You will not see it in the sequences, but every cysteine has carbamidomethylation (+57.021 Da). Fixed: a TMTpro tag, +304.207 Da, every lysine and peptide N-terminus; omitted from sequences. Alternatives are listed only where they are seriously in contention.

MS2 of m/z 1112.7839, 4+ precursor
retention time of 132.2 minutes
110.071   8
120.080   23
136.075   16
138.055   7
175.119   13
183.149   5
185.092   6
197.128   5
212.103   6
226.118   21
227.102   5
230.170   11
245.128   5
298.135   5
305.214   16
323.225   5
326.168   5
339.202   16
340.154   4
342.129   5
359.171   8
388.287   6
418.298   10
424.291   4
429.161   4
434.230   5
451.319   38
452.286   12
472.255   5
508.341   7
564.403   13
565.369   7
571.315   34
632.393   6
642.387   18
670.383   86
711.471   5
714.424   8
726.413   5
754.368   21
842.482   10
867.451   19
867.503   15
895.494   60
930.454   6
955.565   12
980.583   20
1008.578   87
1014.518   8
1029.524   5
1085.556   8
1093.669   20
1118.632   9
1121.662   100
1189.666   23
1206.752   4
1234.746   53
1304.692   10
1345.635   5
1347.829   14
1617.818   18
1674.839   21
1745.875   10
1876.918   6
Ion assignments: y1 +K at 451.32 | y2 +G at 508.34 | y4 +SM at 726.41 | b4 at 754.37 | b5 +L at 867.45 | b6 +F at 1014.52 | b7 +A at 1085.56 | b9 +ME at 1345.64 | immonium F at 120.08 | immonium Y at 136.08 | tag ion at 305.21
Proposed peptides:
* GYDNLFAMEIDPSLGVAELPDEFFEEDNM[+15.9949]LSMGK, probability 0.55
* another sequence or form, probability 0.45
Observed mass: 4447.106 Da

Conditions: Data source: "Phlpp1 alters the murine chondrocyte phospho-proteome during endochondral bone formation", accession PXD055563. Sample organism: Mus musculus. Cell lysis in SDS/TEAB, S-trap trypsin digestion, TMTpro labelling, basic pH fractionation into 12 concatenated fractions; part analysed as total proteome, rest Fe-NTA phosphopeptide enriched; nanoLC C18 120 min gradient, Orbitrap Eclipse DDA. Conditions of this sample: material: chondrocytes; extract: total protein (unenriched); fraction: 10. Digestion enzyme: trypsin.